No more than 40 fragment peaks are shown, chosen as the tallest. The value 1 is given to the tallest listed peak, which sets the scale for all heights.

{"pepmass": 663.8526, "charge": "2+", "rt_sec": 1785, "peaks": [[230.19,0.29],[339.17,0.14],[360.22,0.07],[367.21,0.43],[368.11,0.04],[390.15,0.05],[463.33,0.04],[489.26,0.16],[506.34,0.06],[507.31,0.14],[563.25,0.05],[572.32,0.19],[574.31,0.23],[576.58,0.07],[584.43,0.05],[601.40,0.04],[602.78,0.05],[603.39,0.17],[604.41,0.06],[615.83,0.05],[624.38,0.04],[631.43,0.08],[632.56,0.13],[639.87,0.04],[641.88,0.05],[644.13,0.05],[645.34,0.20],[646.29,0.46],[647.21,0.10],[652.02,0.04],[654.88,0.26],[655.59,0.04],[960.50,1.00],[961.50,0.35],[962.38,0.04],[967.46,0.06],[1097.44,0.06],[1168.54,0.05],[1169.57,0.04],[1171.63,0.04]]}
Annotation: y3 360.22; y4 489.26; y9 960.50; b1 367.21; b3 563.25; b7 967.46; a1 or y6^2 339.17; prec-18^2 654.88; b1 13C 368.11; y9 13C 961.50
Sequence: (+229.16)-HPVSTSENAR (confidence 0.99)
Modifications: a TMT 6/10/11-plex tag on the N-terminus; Chemical formula: C52[13C]4H92N17[15N]O19; Monoisotopic mass: 1325.6891 Da; Error: +1.2 ppm; Bonds covered: 4 of 9; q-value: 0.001; From protein: Protein TASOR 2 (TASOR2, Q5VWN6); Residues whose order the peaks leave open: P2-V3, S4-S6, N8-R10

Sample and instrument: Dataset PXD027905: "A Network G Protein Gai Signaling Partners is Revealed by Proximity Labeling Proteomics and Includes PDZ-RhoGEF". Organism: Homo sapiens. The digesting enzyme was trypsin. Instrument: Orbitrap Fusion (fragmentation by CID). Expect fragment mass errors of up to 0.5 m/z.